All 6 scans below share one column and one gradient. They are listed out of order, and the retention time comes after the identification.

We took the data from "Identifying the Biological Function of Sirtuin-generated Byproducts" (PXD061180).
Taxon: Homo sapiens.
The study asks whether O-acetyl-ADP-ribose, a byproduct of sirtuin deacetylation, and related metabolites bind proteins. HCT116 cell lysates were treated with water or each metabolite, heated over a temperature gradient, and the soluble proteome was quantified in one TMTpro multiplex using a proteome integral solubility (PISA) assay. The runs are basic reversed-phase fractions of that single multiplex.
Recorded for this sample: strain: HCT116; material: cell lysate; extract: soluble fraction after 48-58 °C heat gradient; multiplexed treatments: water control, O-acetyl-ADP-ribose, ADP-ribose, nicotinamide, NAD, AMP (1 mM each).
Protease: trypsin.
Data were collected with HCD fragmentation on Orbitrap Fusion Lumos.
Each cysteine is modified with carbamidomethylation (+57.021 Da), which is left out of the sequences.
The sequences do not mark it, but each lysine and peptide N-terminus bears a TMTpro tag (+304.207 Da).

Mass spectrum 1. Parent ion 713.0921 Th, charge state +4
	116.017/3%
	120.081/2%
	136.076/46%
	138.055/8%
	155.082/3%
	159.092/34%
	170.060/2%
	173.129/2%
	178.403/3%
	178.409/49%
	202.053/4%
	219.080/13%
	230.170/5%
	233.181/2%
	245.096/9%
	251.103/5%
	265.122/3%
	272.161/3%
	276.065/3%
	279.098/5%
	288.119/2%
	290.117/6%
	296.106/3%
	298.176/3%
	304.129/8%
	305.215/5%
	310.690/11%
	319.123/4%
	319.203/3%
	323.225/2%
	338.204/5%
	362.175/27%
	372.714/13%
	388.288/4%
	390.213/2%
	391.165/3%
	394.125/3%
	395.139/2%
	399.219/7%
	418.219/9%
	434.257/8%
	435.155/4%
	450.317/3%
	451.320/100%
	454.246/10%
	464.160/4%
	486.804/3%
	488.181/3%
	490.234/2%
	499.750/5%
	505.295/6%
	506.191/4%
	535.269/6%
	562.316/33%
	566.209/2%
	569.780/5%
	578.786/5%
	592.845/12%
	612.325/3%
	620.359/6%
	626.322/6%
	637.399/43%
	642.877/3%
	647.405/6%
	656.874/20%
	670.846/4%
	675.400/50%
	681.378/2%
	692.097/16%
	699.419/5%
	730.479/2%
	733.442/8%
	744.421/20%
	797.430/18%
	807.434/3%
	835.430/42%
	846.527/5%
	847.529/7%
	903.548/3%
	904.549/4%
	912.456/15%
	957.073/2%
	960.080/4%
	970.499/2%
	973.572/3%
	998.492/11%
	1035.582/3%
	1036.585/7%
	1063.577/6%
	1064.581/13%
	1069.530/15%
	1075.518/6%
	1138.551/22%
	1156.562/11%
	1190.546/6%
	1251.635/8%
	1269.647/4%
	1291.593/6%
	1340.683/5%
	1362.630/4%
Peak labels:
y(1)	451.32
y(2)	637.40
y(2)^2	319.20
y(3)	797.43
y(3)^2	399.22
y(4)	912.46
y(5)	1075.52
y(6)	1190.55
y(7)	1291.59
y(8)	1362.63
b(1)	434.26
b(2)	505.30
b(3)	562.32
b(4)	675.40
b(5)	835.43
b(6)	998.49
b(7)	1069.53
b(8)	1156.56
b(9)	1269.65
b(10)	1340.68
y(2)-NH3^2	310.69
b(8)-H2O	1138.55
b(9)-H2O	1251.64
a(4)	647.41
a(5)	807.43
a(6)	970.50
int AM(ox)	219.08
int DY-CO	251.10
int ASI	272.16
int DC	276.07
int DY	279.10
int ATD	288.12
int AM(ox)A	290.12
int AM(ox)AT	391.17
int DYD	394.13
int CYA	395.14
int M(ox)ATD	435.16
Y immonium	136.08
W immonium	159.09
intact tag	305.22
Suggested sequence: EAGICYASIAM(ox)ATDYDCWK
Conf.: 0.99
Next best: none found
Eluted at 72.9 min

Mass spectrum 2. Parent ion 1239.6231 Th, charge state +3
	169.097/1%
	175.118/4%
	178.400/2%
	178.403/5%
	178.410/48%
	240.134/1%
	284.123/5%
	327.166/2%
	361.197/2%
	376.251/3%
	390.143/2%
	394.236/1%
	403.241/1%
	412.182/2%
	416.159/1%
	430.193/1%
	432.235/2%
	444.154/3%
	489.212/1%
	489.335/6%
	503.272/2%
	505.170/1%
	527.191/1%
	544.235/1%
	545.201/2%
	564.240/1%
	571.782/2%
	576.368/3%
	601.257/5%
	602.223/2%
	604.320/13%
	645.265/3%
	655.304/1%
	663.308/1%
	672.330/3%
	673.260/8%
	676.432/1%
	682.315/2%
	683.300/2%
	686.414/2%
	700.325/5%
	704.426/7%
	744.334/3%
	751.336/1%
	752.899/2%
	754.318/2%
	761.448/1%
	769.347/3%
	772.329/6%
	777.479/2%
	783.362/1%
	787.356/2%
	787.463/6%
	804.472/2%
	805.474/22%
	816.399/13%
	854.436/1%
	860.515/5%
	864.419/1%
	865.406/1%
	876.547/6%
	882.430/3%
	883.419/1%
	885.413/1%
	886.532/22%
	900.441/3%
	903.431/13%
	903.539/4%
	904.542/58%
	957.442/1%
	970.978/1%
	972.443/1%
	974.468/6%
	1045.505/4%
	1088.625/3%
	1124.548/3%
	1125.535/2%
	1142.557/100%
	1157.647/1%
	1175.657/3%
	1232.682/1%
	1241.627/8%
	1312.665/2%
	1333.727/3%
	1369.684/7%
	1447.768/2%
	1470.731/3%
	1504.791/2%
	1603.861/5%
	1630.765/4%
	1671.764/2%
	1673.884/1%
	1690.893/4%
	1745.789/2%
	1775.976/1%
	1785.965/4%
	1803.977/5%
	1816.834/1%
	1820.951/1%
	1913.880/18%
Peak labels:
y(1)	175.12
y(2)	361.20
y(3)	432.24
y(4)	503.27
y(5)	604.32
y(7)	816.40
y(8)	903.43
y(9)	974.47
y(10)	1045.51
y(11)	1142.56
y(11)^2	571.78
y(12)	1241.63
y(13)	1312.67
y(14)	1369.68
y(15)	1470.73
y(16)	1630.77
y(17)	1745.79
y(18)	1816.83
y(19)	1913.88
y(19)^2	957.44
b(1)	376.25
b(2)	489.34
b(3)	576.37
b(4)	704.43
b(5)	805.47
b(6)	904.54
b(8)	1088.63
b(9)	1175.66
b(10)	1232.68
b(11)	1333.73
b(12)	1447.77
b(13)	1504.79
b(14)	1603.86
b(15)	1690.89
b(16)	1803.98
y(8)-H2O	885.41
y(11)-H2O	1124.55
y(11)-NH3	1125.54
b(4)-H2O	686.41
b(5)-H2O	787.46
b(6)-H2O	886.53
b(9)-H2O	1157.65
b(16)-H2O	1785.97
a(4)	676.43
a(5)	777.48
a(6)	876.55
a(16)	1775.98
int PA	169.10
int PAA	240.13
int PAD	284.12
int PAAS	327.17
int CTGA	390.14
int PSSGT	430.19
int PADC	444.15
int PSSGTN	544.24
int PADCT	545.20
int PADCTG	602.22
Suggested sequence: ALSQTVPSSGTNGVSLPADCTGAVPAASPDTAAWR
Conf.: 0.99
Next best: none found
Eluted at 64.0 min

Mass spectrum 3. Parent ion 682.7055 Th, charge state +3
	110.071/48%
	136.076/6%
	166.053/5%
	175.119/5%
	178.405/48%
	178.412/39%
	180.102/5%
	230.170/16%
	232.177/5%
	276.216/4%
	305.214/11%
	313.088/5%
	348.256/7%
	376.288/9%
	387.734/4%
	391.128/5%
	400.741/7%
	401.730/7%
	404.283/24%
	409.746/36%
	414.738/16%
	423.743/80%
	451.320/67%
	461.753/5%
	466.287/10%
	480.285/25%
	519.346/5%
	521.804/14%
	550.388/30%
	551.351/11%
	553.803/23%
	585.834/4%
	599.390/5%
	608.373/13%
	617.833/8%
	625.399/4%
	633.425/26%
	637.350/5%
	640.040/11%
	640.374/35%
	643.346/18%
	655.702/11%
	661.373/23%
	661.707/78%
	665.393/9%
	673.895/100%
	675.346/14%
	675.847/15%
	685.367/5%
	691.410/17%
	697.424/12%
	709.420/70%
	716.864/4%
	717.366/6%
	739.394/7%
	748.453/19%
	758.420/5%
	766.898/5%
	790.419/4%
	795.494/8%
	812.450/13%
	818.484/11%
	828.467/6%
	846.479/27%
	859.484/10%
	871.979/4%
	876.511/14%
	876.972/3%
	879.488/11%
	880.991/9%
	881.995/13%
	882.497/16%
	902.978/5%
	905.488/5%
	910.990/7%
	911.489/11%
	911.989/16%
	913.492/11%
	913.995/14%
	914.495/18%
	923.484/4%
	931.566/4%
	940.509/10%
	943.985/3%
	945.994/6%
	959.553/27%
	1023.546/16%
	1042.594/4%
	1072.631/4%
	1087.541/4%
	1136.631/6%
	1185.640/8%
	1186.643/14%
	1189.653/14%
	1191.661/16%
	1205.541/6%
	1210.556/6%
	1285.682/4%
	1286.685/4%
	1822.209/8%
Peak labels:
y(1)	451.32
y(2)	550.39
y(3)	697.42
y(4)	812.45
y(5)	940.51
y(6)	1087.54
b(1)	404.28
b(2)	551.35
b(3)	608.37
b(4)	709.42
b(5)	846.48
b(5)^2	423.74
b(6)^2	480.29
b(7)^2	553.80
b(8)^2	617.83
b(9)^2	675.35
y(3)-CH4SO	633.43
y(4)-CH4SO	748.45
y(5)-CH4SO	876.51
y(5)-NH3	923.48
y(5)-H2O^2	461.75
y(6)-CH4SO	1023.55
y(7)-CH4SO	1136.63
b(4)-H2O	691.41
b(5)-H2O	828.47
b(5)-H2O^2	414.74
b(7)-CH4SO	1042.59
b(9)-CH4SO	1285.68
a(1)	376.29
a(5)	818.48
parent-CH4SO^3	661.37
int M(ox)QD	391.13
H immonium	110.07
intact tag	305.21
b(9)^2 iso1	675.85
b(9)-CH4SO iso1	1286.69
Suggested sequence: VFGTHLM(ox)QDM(ox)VK
Conf.: 0.99
Next best: none found
Eluted at 31.6 min

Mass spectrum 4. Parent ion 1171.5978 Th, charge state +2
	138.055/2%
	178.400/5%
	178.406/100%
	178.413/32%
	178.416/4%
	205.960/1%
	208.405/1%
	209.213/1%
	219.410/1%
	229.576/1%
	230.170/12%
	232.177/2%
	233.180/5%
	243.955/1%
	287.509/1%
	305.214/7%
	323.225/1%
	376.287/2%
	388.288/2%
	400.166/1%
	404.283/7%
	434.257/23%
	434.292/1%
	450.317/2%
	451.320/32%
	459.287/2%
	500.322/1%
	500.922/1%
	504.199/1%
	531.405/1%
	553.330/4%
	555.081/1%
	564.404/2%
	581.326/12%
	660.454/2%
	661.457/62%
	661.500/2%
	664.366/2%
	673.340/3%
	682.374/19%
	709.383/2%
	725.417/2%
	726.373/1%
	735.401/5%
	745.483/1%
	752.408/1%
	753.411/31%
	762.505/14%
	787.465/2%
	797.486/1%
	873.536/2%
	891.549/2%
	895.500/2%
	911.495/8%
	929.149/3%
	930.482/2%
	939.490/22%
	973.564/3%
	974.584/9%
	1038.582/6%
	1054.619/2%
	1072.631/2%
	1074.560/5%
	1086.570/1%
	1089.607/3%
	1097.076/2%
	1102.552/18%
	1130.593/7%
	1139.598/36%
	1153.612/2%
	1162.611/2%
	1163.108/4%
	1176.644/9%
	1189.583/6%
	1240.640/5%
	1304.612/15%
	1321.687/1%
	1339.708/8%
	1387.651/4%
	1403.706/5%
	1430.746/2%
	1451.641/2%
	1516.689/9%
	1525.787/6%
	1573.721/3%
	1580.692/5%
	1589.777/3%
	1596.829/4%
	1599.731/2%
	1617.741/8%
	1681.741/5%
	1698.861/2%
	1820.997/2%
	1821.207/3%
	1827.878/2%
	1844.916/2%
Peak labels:
y(1)	451.32
y(2)	564.40
y(3)	661.46
y(4)	762.51
y(5)	891.55
y(6)	1038.58
y(7)	1153.61
y(8)	1240.64
y(9)	1403.71
y(10)	1589.78
b(1)	434.26
b(2)	581.33
b(3)	682.37
b(4)	753.41
b(5)	939.49
b(6)	1102.55
b(7)	1189.58
b(8)	1304.61
b(9)	1451.64
b(10)	1580.69
b(11)	1681.74
y(1)-NH3	434.29
y(4)-NH3	745.48
y(5)-H2O	873.54
y(6)-CH4SO	974.58
y(7)-CH4SO	1089.61
y(8)-CH4SO	1176.64
y(9)-CH4SO	1339.71
y(10)-CH4SO	1525.79
y(11)-CH4SO	1596.83
b(3)-H2O	664.37
b(4)-H2O	735.40
b(9)-CH4SO	1387.65
b(10)-CH4SO	1516.69
b(11)-CH4SO	1617.74
b(13)-CH4SO	1827.88
a(2)	553.33
a(4)	725.42
a(5)	911.50
a(6)	1074.56
parent-CH4SO^2	1139.60
intact tag	305.21
Suggested sequence: EFTAWYSDM(ox)ETPLK
Conf.: 0.99
Next best: none found
Eluted at 68.9 min

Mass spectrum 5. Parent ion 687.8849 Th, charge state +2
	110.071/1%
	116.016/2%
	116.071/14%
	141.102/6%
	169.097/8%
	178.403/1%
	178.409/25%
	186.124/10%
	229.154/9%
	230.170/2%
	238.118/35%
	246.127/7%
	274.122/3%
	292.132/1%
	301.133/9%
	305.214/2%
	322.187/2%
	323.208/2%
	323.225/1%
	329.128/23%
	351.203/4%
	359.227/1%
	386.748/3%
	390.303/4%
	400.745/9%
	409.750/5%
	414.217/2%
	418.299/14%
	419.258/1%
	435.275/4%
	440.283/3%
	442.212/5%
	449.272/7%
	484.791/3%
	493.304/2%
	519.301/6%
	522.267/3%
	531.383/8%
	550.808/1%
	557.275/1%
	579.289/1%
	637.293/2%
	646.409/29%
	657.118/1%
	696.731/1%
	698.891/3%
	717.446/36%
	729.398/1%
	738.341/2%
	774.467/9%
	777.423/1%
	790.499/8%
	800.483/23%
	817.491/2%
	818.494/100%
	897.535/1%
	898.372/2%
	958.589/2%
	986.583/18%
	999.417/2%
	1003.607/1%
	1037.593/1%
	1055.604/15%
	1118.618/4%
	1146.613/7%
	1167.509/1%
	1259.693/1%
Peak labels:
y(1)	116.07
y(2)	229.15
y(5)	557.28
b(1)	418.30
b(2)	531.38
b(3)	646.41
b(4)	717.45
b(5)	818.49
b(7)	986.58
b(8)	1146.61
b(9)	1259.69
y(4)-H2O	442.21
b(5)-H2O	800.48
b(6)-H2O	897.54
a(1)	390.30
a(5)	790.50
a(7)	958.59
a(8)	1118.62
int PA-CO	141.10
int PA	169.10
int CL-CO	246.13
int CL	274.12
int PAC	329.13
intact tag	305.21
Suggested sequence: ILDATPACLP
Conf.: 0.99
Next best: none found
Eluted at 78.5 min

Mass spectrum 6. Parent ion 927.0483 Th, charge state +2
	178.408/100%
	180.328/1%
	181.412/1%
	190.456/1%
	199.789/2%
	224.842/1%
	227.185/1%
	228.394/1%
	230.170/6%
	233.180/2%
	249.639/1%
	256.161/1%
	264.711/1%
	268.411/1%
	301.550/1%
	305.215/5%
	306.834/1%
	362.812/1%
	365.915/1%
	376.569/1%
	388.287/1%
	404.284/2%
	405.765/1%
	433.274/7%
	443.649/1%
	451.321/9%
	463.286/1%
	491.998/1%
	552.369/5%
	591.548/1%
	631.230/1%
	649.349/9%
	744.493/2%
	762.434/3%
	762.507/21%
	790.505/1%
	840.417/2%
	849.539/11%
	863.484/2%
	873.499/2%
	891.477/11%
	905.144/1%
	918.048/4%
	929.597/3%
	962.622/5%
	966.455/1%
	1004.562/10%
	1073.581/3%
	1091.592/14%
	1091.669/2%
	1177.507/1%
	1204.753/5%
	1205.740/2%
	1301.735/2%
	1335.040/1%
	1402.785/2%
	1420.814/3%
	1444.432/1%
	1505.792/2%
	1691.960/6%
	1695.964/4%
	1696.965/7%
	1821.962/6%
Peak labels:
y(1)	451.32
y(2)	552.37
y(4)	762.51
y(5)	849.54
y(6)	962.62
y(7)	1091.67
y(8)	1204.75
y(10)	1420.81
b(1)	433.27
b(3)	649.35
b(4)	762.43
b(5)	891.48
b(6)	1004.56
b(7)	1091.59
b(9)	1301.74
b(10)	1402.79
y(4)-H2O	744.49
b(7)-H2O	1073.58
a(5)	863.48
parent-H2O^2	918.05
intact tag	305.22
Suggested sequence: QTDLELSPLTK
Conf.: 0.99
Next best: none found
Eluted at 56.0 min